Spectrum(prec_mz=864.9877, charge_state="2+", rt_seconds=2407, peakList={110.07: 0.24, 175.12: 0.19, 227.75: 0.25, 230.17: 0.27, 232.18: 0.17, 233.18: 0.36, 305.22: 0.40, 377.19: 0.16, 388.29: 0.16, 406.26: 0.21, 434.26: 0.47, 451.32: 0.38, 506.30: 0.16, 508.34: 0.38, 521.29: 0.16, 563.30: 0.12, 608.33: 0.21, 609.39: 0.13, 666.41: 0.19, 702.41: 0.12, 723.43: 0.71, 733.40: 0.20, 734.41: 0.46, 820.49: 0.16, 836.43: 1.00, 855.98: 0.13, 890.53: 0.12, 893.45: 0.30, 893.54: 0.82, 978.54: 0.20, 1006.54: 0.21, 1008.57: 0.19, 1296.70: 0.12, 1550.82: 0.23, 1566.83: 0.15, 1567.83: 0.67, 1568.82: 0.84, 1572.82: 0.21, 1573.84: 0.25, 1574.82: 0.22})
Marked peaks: y1 451.32 | y2 508.34 | y3 609.39 | y4 666.41 | y5 723.43 | y7 893.54 | y8 1008.57 | b1 434.26 | b2 521.29 | b3 608.33 | b5 836.43 | b6 893.45 | b7 1006.54 | a1 406.26 | a7 978.54 | parent-18(2+) 855.98 | tag ion 305.22
Interpretation: (+304.21)-ESSLDGLGGTGK(+304.21)
Estimated probability: 0.99
Mods: a TMTpro tag on the N-terminus and a TMTpro tag on K12
Monoisotopic mass: 1727.9551 Da
Precursor mass error: +3.3 ppm
Explained intensity: 51%
Backbone bonds with an ion: 11 of 11
From protein: RelA-associated inhibitor (PPP1R13L, Q8WUF5)
Position in protein: 290-301
Residues the ladder does not order: none

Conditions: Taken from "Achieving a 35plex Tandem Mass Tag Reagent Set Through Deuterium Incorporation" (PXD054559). The sample was taken from Homo sapiens. Sample conditions: material: cells. Digestion protease: trypsin. Fragmentation by HCD.